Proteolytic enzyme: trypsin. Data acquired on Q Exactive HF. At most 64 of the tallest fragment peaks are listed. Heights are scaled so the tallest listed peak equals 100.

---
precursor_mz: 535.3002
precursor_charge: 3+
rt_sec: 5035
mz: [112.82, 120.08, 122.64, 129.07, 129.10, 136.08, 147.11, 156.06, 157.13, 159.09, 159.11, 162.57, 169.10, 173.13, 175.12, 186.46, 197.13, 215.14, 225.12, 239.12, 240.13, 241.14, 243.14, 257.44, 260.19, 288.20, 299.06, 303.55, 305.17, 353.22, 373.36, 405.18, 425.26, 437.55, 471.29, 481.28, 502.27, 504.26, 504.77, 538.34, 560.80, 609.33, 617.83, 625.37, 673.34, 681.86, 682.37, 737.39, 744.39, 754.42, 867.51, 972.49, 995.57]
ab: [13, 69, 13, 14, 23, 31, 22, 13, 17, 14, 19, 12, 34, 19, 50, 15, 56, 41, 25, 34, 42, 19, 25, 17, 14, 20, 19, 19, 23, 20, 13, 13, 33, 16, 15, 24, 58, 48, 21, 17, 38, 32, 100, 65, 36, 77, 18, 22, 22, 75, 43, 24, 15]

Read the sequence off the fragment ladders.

The precursor has m/z 535.3002 and charge 3+, which gives a neutral mass of 1602.879 Da.

y ladder, read from the C-terminal end, beginning with water plus a proton (19.018):
y1 175.12: +156.10 = R
y2 288.20: +113.08 = L/I
y3 425.26: +137.06 = H
y4 538.34: +113.08 = L/I
y5 625.37: +87.03 = S
y6 754.42: +129.05 = E
y7 867.51: +113.09 = L/I
y8 995.57: +128.06 = Q
Going from the last y ion to the whole peptide (MH+): 608.32 = an unresolved gap

b ladder, starting at 1.007 for a proton, read from the N-terminus:
b2 169.10: +168.09 = possibly A + P
b3 240.13: +71.03 = A
b4 353.22: +113.09 = L/I
b5 481.28: +128.06 = Q
b6 609.33: +128.05 = Q
b7 737.39: +128.06 = Q

Result: (168.09 Da)ALQQQLESLHLR, incomplete where a mass is shown. Any L could be I.

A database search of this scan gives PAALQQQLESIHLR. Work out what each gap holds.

PA weighs 168.090, for the gap of 168.09.
Calculated mass 1602.884 Da; observed 1602.879 Da.

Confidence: almost certain, 99%
Peak identities: 169.10 = b2 | 175.12 = y1 | 240.13 = b3 | 288.20 = y2 | 353.22 = b4 | 425.26 = y3 | 481.28 = b5 | 538.34 = y4 | 609.33 = b6 | 617.83 = y10-NH3 2+ | 625.37 = y5 | 737.39 = b7 | 754.42 = y6 | 867.51 = y7 | 995.57 = y8